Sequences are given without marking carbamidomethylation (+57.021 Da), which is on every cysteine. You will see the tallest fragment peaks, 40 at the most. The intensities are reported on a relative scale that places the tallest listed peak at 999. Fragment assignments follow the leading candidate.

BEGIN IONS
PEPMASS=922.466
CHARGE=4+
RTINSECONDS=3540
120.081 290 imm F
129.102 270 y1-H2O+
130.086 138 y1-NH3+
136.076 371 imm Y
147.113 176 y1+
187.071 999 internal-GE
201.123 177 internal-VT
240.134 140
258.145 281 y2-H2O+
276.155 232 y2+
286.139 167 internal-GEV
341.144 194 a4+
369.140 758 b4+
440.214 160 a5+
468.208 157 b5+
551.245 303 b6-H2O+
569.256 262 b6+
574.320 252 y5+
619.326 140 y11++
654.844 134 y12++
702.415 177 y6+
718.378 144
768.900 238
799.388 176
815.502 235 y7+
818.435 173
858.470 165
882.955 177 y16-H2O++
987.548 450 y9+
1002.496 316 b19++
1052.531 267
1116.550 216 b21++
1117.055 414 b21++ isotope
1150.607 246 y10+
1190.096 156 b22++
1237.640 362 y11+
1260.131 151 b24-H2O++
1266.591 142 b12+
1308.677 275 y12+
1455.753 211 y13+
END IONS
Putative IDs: {"[-17.0265]-QAGEVTFADAHRPKLNEGVVEFASYGDLKNAIEK": "90%"}
Modifications: cyclisation to pyroglutamate on the N-terminus
Calculated mass: 3685.8376 Da
Cleavages seen: 15 of 33
From protein: Serine/arginine-rich splicing factor 5 (SRSF5, Q13243)
Observed mass: 3685.835 Da
Order not fixed by the main ion series: Q1-E4, F7-R12, P13-V19, V20-E21, G26-D27, N30-I32

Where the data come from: Organism of origin: Homo sapiens. Sample conditions: clinical group: histologically normal; time: fetal; material: ovary; extract: basic reversed-phase peptide fractionation; method: basic reversed-phase fractionation, LTQ Orbitrap Elite; fraction: 22. Digest: trypsin. The peptide ions were fragmented by HCD.